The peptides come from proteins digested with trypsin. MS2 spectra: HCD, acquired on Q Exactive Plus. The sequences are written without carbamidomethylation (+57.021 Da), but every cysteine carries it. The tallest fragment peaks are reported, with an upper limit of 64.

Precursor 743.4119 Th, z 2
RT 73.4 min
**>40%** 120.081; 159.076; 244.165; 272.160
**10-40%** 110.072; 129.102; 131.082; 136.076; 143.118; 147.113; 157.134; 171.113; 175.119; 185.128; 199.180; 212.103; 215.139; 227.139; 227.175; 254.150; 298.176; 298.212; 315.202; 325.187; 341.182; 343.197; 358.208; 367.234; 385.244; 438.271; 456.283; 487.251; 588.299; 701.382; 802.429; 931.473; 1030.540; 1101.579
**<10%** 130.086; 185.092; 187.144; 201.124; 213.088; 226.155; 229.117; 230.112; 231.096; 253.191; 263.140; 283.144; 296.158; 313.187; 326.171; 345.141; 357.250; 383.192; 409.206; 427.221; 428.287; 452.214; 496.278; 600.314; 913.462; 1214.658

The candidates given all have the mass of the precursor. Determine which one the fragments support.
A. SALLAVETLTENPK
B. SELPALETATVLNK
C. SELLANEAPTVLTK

A, peptide SALLAVETLTENPK. Matches (b and y ions) = 15 for A, 2 for B and 1 for C.

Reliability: 99%
Annotated peaks: y1 147.113, y2 244.165, y3 358.208, y4 487.251, y5 588.299, y6 701.382, y7 802.429, y8 931.473, y9 1030.540, y10 1101.579, y11 1214.658, b2 159.076, b3 272.160, b4 385.244, b5 456.283, y1-H2O 129.102, y1-NH3 130.086, y2-H2O 226.155, y2-NH3 227.139, y3-NH3 341.182, y8-H2O 913.462, b3-H2O 254.150, b4-H2O 367.234, b5-H2O 438.271, a2 131.082, a4 357.250, a5 428.287, internal-AV-CO 143.118, internal-AL-CO 157.134, internal-AV 171.113, internal-AL 185.128, internal-TL-CO 187.144, internal-LL-CO 199.180, internal-VE-CO 201.124, internal-NP 212.103, internal-ET-H2O 213.088, internal-TL 215.139, internal-LL 227.175, internal-VE 229.117, internal-ET 231.096, internal-ALL 298.212, internal-TEN 345.141